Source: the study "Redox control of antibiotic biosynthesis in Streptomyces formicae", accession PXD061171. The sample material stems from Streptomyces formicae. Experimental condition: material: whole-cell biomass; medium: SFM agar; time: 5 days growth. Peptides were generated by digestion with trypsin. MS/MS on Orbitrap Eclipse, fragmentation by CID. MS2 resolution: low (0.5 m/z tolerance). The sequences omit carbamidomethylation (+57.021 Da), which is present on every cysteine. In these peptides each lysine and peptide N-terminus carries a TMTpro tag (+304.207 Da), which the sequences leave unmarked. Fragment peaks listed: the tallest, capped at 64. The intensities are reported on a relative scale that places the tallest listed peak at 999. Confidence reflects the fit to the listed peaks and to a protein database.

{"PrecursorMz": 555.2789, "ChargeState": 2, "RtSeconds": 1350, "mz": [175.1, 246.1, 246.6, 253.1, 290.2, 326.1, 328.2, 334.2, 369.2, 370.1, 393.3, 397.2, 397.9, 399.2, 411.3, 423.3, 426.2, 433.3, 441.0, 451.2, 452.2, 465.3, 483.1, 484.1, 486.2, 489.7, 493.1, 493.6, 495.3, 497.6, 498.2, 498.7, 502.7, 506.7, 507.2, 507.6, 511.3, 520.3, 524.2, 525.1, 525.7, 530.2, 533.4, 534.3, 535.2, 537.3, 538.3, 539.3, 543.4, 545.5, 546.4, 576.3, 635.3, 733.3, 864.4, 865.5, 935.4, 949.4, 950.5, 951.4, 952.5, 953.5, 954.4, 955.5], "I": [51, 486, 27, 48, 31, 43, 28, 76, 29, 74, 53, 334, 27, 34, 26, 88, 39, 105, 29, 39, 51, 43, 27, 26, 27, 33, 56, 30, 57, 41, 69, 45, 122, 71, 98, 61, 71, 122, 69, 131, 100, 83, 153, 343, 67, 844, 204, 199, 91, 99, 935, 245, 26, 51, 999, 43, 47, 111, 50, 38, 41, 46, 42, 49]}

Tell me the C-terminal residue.
Arginine, symbol R.

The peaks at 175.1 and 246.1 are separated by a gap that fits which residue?
The gap amounts to 71.0; the matching residue is alanine (A) at residue mass 71.0.

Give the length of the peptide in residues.
8 amino acid residues.

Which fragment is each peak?
y1 at 175.1 | y2 at 246.1 | b2 at 534.3 | b2 M+1 at 535.2 | p-H2O^2+ at 546.4 | y6 at 576.3 | b3 at 635.3 | b6 at 864.4 | b6 M+1 at 865.5 | b7 at 935.4

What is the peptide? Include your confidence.
  NDTGGDAR (confidence 0.90)

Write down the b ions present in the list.
b2, b3, b6 and b7.

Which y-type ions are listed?
y1, y2 and y6.